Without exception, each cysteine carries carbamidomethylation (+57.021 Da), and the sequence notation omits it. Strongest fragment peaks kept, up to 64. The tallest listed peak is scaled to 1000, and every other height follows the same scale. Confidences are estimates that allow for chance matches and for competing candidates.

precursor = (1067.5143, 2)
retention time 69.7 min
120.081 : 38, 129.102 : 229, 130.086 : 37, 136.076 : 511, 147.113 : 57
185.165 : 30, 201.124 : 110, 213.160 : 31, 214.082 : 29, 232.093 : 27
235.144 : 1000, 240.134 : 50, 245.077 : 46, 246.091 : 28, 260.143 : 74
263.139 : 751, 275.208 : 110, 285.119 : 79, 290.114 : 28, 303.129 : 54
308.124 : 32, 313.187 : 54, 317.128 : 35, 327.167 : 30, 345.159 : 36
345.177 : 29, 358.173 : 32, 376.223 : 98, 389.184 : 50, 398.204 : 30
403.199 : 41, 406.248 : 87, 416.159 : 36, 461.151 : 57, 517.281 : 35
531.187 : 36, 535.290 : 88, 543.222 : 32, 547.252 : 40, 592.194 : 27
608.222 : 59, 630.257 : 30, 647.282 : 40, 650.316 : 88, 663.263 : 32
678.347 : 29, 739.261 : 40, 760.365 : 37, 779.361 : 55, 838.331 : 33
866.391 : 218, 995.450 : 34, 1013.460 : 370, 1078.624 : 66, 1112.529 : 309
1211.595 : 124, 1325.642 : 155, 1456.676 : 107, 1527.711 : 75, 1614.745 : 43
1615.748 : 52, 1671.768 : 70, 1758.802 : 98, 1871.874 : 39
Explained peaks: Imm-F (120.081), y1-H2O (129.102), y1-NH3 (130.086), Imm-Y (136.076), y1 (147.113), internal-VL-CO (185.165), internal-LS (201.124), internal-VL (213.160), internal-SGS-H2O (214.082), internal-SGS (232.093), a2 (235.144), internal-ED (245.077), internal-MN (246.091), internal-MK (260.143), b2 (263.139), y2 (275.208), internal-SGSA (303.129), internal-NVV (313.187), internal-AMN (317.128), internal-MNV (345.159), internal-LSGS (345.177), b3 (376.223), internal-EMK (389.184), y3 (406.248), internal-SEDE (461.151), y4-H2O (517.281), y4 (535.290), y5 (650.316), b7 (678.347), y6 (779.361), y7 (866.391), y8-H2O (995.450), y8 (1013.460), y9 (1112.529), y10 (1211.595), y11 (1325.642), y12 (1456.676), y13 (1527.711), y14 (1614.745), y14 iso1 (1615.748), y15 (1671.768), y16 (1758.802), y17 (1871.874)
Ranking:
1. YVLSGSAMNVVFSEDEMKK | 99%
Chemical formula: C93H148N22O31S2; Monoisotopic mass: 2133.0122 Da; Precursor mass error: +0.9 ppm; Backbone bonds with an ion: 17 of 18; Protein: Carbamoyl-phosphate synthase [ammonia], mitochondrial (CPS1, P31327); Protein positions: 1132-1150; Precursor neutral mass: 2133.014 Da; Residues whose order the peaks leave open: Y1-V2

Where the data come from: The material is from Homo sapiens. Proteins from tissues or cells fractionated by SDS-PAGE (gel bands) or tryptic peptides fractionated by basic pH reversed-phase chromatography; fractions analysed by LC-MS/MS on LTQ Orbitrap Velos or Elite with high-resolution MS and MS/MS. Sample conditions: clinical group: histologically normal; time: adult; material: liver; extract: basic reversed-phase peptide fractionation; method: basic reversed-phase fractionation, LTQ Orbitrap Elite; fraction: 17. Fragmentation was carried out by HCD.